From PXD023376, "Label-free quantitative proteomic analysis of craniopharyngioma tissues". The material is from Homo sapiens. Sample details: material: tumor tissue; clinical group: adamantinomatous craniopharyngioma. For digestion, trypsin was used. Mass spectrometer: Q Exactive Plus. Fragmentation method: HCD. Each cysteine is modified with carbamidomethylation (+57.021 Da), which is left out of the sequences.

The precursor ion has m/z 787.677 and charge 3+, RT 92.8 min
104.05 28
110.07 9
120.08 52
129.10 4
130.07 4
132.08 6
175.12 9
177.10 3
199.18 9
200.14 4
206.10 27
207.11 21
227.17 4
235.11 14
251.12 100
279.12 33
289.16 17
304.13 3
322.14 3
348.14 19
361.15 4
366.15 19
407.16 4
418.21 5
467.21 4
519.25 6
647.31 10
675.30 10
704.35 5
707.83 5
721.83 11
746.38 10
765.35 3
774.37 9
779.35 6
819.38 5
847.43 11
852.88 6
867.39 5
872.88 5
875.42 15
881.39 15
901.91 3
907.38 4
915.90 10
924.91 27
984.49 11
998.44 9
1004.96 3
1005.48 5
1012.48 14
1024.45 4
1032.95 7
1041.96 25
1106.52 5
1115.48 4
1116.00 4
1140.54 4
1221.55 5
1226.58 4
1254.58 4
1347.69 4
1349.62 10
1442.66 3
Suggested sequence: MFSFSGFDSTNQHT(fo)VQTENR
Assignment confidence: likely, 70%
Observed mass: 2360.009 Da
Fragment assignments:
104.05 immonium M
110.07 immonium H
120.08 immonium F
175.12 y1
207.11 internal-FS-CO
235.11 internal-FS
251.12 a2
279.12 b2
289.16 y2
304.13 internal-SFS-H2O
322.14 internal-SFS
348.14 b3-H2O
366.15 b3
407.16 internal-SGFD
418.21 y3
519.25 y4
647.31 y5
721.83 y12^2+
746.38 y6
779.35 y13^2+
852.88 y14^2+
872.88 y15-NH3^2+
875.42 y7
881.39 y15^2+
915.90 y16-H2O^2+
924.91 y16^2+
998.44 y17^2+
1012.48 y8
1032.95 y18-H2O^2+
1041.96 y18^2+
1115.48 y19^2+
1140.54 y9
1254.58 y10
1442.66 y12